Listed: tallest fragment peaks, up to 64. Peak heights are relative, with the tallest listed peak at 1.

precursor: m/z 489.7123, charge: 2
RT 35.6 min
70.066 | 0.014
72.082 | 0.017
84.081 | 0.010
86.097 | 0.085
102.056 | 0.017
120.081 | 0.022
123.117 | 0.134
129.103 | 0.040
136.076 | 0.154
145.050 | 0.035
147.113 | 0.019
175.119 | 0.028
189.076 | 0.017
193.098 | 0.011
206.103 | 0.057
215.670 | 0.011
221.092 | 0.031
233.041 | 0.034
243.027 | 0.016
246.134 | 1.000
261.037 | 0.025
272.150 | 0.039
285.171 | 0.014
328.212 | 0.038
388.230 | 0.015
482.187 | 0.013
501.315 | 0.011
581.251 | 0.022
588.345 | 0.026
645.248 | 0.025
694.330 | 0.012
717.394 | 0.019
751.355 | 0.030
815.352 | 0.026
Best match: YGLYM[Oxidation]C[Carbamidomethyl]R
How sure: almost certain, 99%
PTMs: oxidation on M5 and carbamidomethylation on C6; Molecular formula: C42H63N11O12S2; Calculated monoisotopic mass: 977.4099 Da; Precursor mass error: +0.1 ppm; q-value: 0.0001; Source protein: Similar to ribosomal protein S29 (Esi_0134_0071, D7FJK2); Location: 76-82; Protein's organism: Ectocarpus siliculosus
Peak labels: 136.076 is immonium Y; 86.097 is immonium L/I; 221.092 is b2; 751.355 is y6-CH4SO; 175.119 is y1; 815.352 is y6; 645.248 is y4; 581.251 is y4-CH4SO; 482.187 is y3; 694.330 is y5-CH4SO; 193.098 is a2

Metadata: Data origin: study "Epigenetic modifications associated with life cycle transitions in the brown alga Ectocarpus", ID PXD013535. The biological source of the sample is Ectocarpus siliculosus. Conditions of this sample: strain: Ec32; material: histones from isolated nuclei; extract: acid-extracted histones, SDS-PAGE gel band, protease digest. Enzyme: trypsin. The spectra come from Q Exactive HF-X, and fragmentation was by HCD.